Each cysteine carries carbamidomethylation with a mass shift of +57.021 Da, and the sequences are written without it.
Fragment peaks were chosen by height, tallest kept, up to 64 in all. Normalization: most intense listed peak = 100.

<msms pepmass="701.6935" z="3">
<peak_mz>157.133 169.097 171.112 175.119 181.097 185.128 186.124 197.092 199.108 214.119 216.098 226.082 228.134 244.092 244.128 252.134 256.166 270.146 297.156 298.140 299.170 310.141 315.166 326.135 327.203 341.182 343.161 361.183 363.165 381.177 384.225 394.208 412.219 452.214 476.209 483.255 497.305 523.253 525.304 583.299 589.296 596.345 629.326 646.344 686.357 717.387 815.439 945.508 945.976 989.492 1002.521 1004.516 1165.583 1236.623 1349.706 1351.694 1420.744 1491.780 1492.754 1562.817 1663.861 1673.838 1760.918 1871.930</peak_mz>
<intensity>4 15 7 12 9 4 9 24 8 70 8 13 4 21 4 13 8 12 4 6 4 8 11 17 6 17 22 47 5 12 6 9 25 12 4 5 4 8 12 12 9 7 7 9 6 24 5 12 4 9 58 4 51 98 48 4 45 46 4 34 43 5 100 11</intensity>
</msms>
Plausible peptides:
- VNEPTAAAIAYGLDKLDGER, probability 99%
Mods: none
Chemical formula: C91H147N25O32
Calculated mass: 2102.0644 Da
Matched intensity: 85%
Backbone bonds with an ion: 16 of 19
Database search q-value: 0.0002
Peak annotations: internal AI-CO (157.133) | internal GL (171.112) | y(1) (175.119) | y(3)^2+ (181.097) | internal AI (185.128) | a(2) (186.124) | b(2)-NH3 (197.092) | internal PT (199.108) | b(2) (214.119) | internal NE-CO (216.098) | internal NE-H2O (226.082) | internal NE (244.092) | internal DK (244.128) | internal PTA-H2O (252.134) | internal AAI (256.166) | internal PTA (270.146) | a(3) (315.166) | b(3)-NH3 (326.135) | internal AAAI (327.203) | internal PTAA (341.182) | b(3) (343.161) | y(3) (361.183) | internal PTAAA (412.219) | y(4) (476.209) | b(5)-H2O (523.253) | internal PTAAAI (525.304) | y(10)^2+ (583.299) | y(5) (589.296) | y(6) (717.387) | y(8) (945.508) | y(9) (1002.521) | y(10) (1165.583) | y(11) (1236.623) | y(12) (1349.706) | y(13) (1420.744) | y(14) (1491.780) | y(15) (1562.817) | y(16) (1663.861) | y(17) (1760.918)

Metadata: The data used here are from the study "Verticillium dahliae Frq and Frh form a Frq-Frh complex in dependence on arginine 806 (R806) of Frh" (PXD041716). The sample was prepared from Verticillium dahliae JR2. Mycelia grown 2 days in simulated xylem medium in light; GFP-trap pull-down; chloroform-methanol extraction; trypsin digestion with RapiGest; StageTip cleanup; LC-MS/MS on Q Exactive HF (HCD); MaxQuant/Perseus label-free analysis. Conditions of this sample: strain: JR2; material: mycelium; medium: simulated xylem medium; time: 2 days; extract: GFP pull-down eluate. The proteins underwent trypsin digestion. Instrument for these spectra: Q Exactive HF. Multiply charged fragments may be listed at their singly charged m/z, since the data were charge-deconvoluted.